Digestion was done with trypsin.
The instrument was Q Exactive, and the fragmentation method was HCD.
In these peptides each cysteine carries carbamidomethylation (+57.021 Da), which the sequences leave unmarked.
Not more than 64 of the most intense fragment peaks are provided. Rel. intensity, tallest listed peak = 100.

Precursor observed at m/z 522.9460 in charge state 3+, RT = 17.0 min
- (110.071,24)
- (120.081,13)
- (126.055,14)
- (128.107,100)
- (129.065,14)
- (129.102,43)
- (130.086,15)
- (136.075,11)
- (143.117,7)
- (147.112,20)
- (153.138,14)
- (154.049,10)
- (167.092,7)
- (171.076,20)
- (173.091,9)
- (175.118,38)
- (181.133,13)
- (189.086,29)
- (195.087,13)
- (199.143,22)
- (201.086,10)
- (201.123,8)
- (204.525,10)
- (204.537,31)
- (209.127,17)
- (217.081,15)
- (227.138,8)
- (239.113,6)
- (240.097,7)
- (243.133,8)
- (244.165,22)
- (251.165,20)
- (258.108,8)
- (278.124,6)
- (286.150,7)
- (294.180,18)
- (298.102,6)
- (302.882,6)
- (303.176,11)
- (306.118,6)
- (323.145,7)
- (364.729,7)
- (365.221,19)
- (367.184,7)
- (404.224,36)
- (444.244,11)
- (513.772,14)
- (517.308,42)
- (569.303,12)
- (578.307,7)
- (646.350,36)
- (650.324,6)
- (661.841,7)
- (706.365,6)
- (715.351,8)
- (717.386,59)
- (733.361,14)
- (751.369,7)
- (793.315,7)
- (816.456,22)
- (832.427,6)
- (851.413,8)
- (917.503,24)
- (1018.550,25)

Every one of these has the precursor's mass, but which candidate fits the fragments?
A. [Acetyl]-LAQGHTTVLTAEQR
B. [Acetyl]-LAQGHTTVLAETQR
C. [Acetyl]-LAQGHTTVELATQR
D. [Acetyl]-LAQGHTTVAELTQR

D fits best.

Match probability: 85%
Annotated peaks: {"y1": 175.118, "y2": 303.176, "y3": 404.224, "y4": 517.308, "y5": 646.350, "y6": 717.386, "y7": 816.456, "y8": 917.503, "y9": 1018.550, "y10++": 578.307, "y13++": 706.365, "b2": 227.138, "b6": 650.324, "b7": 751.369, "y2-NH3": 286.150, "y10-H2O++": 569.303, "y12-H2O++": 661.841, "b2-H2O": 209.127, "b7-H2O": 733.361, "b7-H2O++": 367.184, "b8-H2O": 832.427, "a1": 128.107, "a2": 199.143, "int GH-CO": 167.092, "int AE-CO": 173.091, "int GH": 195.087, "int AE": 201.086, "int TV": 201.123, "int HT": 239.113, "int EL": 243.133, "int QGH": 323.145, "imm(H)": 110.071}